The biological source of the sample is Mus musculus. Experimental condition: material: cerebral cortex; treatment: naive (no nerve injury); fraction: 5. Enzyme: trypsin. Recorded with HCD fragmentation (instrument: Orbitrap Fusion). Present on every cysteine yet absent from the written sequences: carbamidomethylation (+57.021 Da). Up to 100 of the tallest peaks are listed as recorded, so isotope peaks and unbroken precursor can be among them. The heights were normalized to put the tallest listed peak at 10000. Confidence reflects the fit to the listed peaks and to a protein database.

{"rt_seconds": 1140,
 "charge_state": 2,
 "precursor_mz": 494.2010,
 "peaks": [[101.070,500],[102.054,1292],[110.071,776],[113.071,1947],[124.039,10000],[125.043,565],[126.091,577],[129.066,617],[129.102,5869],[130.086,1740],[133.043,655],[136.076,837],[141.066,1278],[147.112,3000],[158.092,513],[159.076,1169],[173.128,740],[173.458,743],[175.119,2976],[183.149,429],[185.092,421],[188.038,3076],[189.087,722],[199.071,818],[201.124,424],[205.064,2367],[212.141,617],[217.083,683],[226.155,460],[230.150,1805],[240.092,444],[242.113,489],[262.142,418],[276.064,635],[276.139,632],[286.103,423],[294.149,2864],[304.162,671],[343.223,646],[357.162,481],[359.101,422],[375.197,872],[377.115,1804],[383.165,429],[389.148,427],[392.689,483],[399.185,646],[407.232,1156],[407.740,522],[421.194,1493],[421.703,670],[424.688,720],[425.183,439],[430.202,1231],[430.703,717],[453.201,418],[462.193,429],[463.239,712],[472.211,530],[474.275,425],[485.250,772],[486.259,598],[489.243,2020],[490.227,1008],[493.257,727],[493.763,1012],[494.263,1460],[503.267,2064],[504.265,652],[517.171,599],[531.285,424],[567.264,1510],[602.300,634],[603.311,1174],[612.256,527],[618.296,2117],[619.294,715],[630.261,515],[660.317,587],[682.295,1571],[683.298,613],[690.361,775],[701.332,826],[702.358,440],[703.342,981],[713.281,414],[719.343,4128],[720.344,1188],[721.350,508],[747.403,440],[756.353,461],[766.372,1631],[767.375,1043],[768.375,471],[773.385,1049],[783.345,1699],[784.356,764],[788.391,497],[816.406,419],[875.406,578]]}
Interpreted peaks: 147.11 [y1] | 294.15 [y2] | 407.23 [y3] | 567.26 [y4] | 682.30 [y5] | 783.35 [y6] | 205.06 [b2] | 129.10 [y1-H2O] | 130.09 [y1-NH3] | 230.15 [y2-CH4SO] | 276.14 [y2-H2O] | 503.27 [y4-CH4SO] | 618.30 [y5-CH4SO] | 719.34 [y6-CH4SO] | 383.17 [y6-H2O^2] | 141.07 [b2-CH4SO] | 242.11 [b3-CH4SO] | 517.17 [b5-CH4SO] | 630.26 [b6-CH4SO] | 133.04 [C(cam) immonium] | 619.29 [y5-CH4SO M+1] | 683.30 [y5 M+1] | 720.34 [y6-CH4SO M+1] | 721.35 [y6-CH4SO M+2]
Interpretation: GM[Oxidation]TDCLM[Oxidation]K
Confidence: very strong, 99%
Other possibilities: none in contention
Mods: oxidation on M2 and oxidation on M7; Molecular formula: C37H66N10O15S3; Calculated mass: 986.3871 Da; Precursor mass error: +0.3 ppm; Precursor neutral mass: 986.387 Da